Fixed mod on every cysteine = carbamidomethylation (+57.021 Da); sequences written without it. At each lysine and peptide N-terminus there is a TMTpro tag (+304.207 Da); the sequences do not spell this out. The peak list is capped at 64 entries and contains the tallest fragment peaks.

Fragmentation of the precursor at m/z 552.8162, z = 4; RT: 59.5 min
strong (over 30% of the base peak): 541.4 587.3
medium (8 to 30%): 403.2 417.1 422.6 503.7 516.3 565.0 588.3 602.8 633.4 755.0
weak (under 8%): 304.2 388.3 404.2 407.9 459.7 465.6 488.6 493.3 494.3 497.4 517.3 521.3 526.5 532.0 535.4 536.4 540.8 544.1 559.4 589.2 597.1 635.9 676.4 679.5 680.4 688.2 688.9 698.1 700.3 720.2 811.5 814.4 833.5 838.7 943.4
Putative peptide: ANDDLKENIAIVER - 99%
Modifications: only the fixed ones
Matched intensity: 31%
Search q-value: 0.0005
Precursor neutral mass: 2207.236 Da
Fragment ions: 403.2 y3 | 516.3 y4 | 587.3 y5 | 700.3 y6 | 814.4 y7 | 535.4 y11^3 | 720.2 b4 | 633.4 b6^2 | 698.1 b7^2 | 755.0 b8^2 | 679.5 y9-H2O^2 | 404.2 y3+i | 517.3 y4+i

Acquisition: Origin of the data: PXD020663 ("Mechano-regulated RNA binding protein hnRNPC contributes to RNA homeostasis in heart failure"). Sample origin: Homo sapiens. The study asks how extracellular matrix remodelling in heart failure changes the RNA-binding protein hnRNPC, its localisation to the sarcomeric Z-disk, and alternative splicing. The proteomics part uses hnRNPC immunoprecipitation and TMT-labelled quantitative proteomics. Protease: trypsin. Fragmentation was carried out by CID, with Orbitrap Fusion Lumos as the instrument. Fragment m/z values are accurate only to about 0.5.